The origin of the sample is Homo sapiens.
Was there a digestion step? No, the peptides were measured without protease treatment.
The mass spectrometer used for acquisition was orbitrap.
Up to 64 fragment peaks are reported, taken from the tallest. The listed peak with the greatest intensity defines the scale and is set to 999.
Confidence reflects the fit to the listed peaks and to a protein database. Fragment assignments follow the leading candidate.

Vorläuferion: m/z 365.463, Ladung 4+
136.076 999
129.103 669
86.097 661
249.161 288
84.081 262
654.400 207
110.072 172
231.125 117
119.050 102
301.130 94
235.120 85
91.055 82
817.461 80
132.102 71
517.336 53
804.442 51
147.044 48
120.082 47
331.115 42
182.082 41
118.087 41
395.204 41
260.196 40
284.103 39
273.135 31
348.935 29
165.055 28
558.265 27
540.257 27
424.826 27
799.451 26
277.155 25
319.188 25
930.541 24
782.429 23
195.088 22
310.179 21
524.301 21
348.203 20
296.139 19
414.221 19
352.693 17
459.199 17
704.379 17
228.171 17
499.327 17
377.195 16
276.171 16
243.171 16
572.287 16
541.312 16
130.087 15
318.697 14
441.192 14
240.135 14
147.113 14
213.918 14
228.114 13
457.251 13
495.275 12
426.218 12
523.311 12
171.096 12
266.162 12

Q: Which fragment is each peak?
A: y1+ +Y = 182.082, y2+ +K = 310.179, y3+ +F = 457.251, y6+ +PHL = 804.442, b2+ +IY = 277.155, a2+ = 249.161, internal-HP = 235.120, internal-KH = 266.162, internal-FK = 276.171, internal-PHL = 348.203, internal-PHLF = 495.275, Imm-K-NH3 = 84.081, Imm-L/I = 86.097, Imm-H = 110.072, Imm-F = 120.082, Imm-Y = 136.076

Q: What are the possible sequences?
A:
  IYIKHPHLFKY: firm

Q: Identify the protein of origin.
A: Deoxynucleotidyltransferase terminal-interacting protein 1 (DNTTIP1, Q9H147), residues 232 to 242.

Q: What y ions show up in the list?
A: y1, y2, y3 and y6.

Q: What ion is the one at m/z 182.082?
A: At m/z 182.082 the ion is y1+, which denotes the last residue (Y), charge 1+.

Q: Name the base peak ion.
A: The peak at m/z 136.076 comes from Imm-Y, that is, the immonium ion of tyrosine.